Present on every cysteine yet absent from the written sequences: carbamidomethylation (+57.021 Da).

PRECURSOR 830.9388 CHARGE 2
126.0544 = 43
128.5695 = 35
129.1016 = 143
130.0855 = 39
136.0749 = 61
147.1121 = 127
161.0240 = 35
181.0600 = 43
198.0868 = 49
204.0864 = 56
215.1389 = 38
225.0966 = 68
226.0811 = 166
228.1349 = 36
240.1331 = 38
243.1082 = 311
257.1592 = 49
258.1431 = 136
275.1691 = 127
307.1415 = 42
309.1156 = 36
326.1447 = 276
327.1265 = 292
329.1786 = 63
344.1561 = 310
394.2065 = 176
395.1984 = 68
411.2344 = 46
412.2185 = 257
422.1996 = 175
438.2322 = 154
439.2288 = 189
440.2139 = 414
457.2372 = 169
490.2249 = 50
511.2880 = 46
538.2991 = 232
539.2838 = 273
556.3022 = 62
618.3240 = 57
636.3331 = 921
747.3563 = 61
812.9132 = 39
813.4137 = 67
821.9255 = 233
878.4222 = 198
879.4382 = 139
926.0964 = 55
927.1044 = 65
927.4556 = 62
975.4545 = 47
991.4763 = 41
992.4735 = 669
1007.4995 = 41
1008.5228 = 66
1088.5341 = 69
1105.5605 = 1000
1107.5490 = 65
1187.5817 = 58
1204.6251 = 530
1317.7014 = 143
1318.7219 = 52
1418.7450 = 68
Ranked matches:
1) QNTLVINNQPTYQK, probability 0.99
Modified residues: none
Precursor error: +3.0 ppm
Matched intensity: 82%
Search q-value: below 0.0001
Peak identities:
126.0544 = 43 = none
128.5695 = 35 = none
129.1016 = 143 = y1-H2O+
130.0855 = 39 = y1-NH3+
136.0749 = 61 = immonium Y
147.1121 = 127 = y1+
161.0240 = 35 = none
181.0600 = 43 = none
198.0868 = 49 = none
204.0864 = 56 = none
215.1389 = 38 = internal TL
225.0966 = 68 = b2-H2O+
226.0811 = 166 = b2-NH3+
228.1349 = 36 = internal IN
240.1331 = 38 = none
243.1082 = 311 = b2+
257.1592 = 49 = y2-H2O+
258.1431 = 136 = y2-NH3+
275.1691 = 127 = y2+
307.1415 = 42 = none
309.1156 = 36 = none
326.1447 = 276 = b3-H2O+
327.1265 = 292 = b3-NH3+
329.1786 = 63 = internal NTL
344.1561 = 310 = b3+
394.2065 = 176 = none
395.1984 = 68 = none
411.2344 = 46 = none
412.2185 = 257 = none
422.1996 = 175 = none
438.2322 = 154 = y3+
439.2288 = 189 = b4-H2O+
440.2139 = 414 = b4-NH3+
457.2372 = 169 = b4+
490.2249 = 50 = internal QPTY
511.2880 = 46 = none
538.2991 = 232 = b5-H2O+
539.2838 = 273 = y4+
556.3022 = 62 = b5+
618.3240 = 57 = y5-H2O+
636.3331 = 921 = y5+
747.3563 = 61 = y6-NH3+
812.9132 = 39 = none
813.4137 = 67 = none
821.9255 = 233 = precursor-H2O++
878.4222 = 198 = y7+
879.4382 = 139 = none
926.0964 = 55 = none
927.1044 = 65 = none
927.4556 = 62 = none
975.4545 = 47 = y8-NH3+
991.4763 = 41 = none
992.4735 = 669 = y8+
1007.4995 = 41 = none
1008.5228 = 66 = b9-NH3+
1088.5341 = 69 = y9-NH3+
1105.5605 = 1000 = y9+
1107.5490 = 65 = none
1187.5817 = 58 = y10-NH3+
1204.6251 = 530 = y10+
1317.7014 = 143 = y11+
1318.7219 = 52 = none
1418.7450 = 68 = y12+

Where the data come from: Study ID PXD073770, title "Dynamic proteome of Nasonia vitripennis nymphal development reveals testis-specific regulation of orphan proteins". The sample analysed here came from Nasonia vitripennis. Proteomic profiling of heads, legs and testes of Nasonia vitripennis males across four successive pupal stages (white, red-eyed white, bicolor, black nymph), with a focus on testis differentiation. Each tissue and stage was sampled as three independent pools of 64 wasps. Proteolytic enzyme: trypsin. MS/MS acquired on Q Exactive HF.